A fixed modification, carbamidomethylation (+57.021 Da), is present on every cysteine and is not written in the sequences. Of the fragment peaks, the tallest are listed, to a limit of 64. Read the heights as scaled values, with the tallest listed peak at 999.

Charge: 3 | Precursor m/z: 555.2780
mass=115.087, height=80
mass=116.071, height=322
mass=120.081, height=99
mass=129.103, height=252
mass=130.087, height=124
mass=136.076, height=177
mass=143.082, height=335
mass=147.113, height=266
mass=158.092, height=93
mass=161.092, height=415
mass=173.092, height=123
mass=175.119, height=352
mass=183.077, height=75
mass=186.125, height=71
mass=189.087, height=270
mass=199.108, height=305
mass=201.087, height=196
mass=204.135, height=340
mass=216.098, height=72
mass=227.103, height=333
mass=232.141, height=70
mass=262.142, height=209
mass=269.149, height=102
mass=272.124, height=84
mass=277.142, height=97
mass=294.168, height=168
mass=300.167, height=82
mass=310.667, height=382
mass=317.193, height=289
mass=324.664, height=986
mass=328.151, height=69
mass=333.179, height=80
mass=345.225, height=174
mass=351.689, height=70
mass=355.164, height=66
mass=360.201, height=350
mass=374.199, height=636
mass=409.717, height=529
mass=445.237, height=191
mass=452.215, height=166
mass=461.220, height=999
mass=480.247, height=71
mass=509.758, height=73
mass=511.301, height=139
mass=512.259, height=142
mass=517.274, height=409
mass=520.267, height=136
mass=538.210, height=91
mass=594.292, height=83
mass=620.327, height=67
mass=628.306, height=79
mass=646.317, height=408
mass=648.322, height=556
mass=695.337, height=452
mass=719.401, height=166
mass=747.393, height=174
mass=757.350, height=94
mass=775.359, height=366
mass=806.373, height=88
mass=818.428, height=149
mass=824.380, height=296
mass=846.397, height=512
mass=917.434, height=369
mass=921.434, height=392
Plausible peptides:
  HRPEQVAAEEAEAAR, probability 0.99
Molecular formula: C68H110N24O25; Matched intensity: 55%; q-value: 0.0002; Source protein: Protein lin-28 (lin-28, P92186); Stretches of unproven order: H1-R2, P3-E4, A11-E12
What each peak is: b5++ at 324.664 | b6++ at 374.199 | b5 at 648.322 | b7++ at 409.717 | y8 at 846.397 | y5 at 517.274 | y6 at 646.317 | y9 at 917.434 | y7 at 775.359 | y1 at 175.119 | internal AA at 143.082 | internal PE at 227.103 | internal PE-CO at 199.108 | y3 at 317.193 | internal AE at 201.087 | b8++ at 445.237 | b6 at 747.393 | b2 at 294.168 | b7 at 818.428 | b4 at 520.267 | internal AE-CO at 173.092 | b2-NH3 at 277.142 | y7-H2O at 757.350 | y1-NH3 at 158.092 | internal AAE at 272.124 | y3-NH3 at 300.167 | internal AA-CO at 115.087 | y6-H2O at 628.306 | internal AE-H2O at 183.077 | b9++ at 509.758 | a5 at 620.327 | internal PEQ at 355.164
Looks chimeric with: STPETNFEGK [z=2] - y1 at 147.113 | b2 at 189.087 | y2 at 204.135 | y3 at 333.179 | y4 at 480.247 | y5 at 594.292 | y6 at 695.337 | y7 at 824.380 | y8 at 921.434

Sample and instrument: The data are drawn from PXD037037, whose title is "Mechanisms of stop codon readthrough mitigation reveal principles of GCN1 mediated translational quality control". Organisms in this study: Caenorhabditis elegans and Homo sapiens. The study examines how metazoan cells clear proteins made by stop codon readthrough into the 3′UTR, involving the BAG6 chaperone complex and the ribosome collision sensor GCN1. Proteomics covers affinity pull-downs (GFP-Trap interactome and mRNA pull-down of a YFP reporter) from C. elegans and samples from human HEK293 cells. The peptides result from digestion with trypsin. Spectra from Q Exactive HF, fragmentation method HCD.